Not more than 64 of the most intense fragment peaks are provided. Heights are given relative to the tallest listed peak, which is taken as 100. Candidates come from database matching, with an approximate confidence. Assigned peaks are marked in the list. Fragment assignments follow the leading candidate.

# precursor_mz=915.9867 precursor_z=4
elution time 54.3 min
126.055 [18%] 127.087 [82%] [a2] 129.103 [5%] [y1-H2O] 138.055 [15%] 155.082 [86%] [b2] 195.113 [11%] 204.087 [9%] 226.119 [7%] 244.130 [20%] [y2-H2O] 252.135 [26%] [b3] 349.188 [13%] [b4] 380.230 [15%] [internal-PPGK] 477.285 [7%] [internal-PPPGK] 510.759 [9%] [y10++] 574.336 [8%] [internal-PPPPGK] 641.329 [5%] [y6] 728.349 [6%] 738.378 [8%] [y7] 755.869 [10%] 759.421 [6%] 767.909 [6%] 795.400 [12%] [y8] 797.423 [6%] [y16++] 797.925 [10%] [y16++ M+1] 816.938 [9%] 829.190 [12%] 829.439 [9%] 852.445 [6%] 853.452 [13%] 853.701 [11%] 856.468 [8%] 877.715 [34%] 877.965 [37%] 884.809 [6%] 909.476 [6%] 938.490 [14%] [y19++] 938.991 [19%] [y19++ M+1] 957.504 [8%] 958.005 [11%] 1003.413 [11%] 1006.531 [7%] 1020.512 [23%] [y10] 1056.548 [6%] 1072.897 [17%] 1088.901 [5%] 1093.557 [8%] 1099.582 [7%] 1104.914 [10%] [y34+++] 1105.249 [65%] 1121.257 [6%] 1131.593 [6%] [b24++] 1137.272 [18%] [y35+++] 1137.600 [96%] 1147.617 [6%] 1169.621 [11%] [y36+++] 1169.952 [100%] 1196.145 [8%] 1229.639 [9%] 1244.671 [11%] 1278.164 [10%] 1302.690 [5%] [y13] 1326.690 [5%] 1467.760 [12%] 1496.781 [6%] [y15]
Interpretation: GPPPPPGKPQGPPPQGGNKPQGPPPPGKPQGPPPQGDK
Confidence: 90%
Could also be: none in contention
Calculated mass: 3659.8961 Da; Precursor error: +5.9 ppm; Backbone bonds with an ion: 12 of 37; Neutral mass: 3659.918 Da; Order not fixed by the main ion series: G1-P2, P5-K19, P20-G22, P26-K28, P29-Q30, P33-K38

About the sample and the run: Sample source (organism): Homo sapiens. Conditions of this sample: material: stimulated saliva; extract: LysC and trypsin digest; method: nano-LC C18 reversed phase, Q Exactive HF, top12 DDA HCD. Acquired with HCD fragmentation.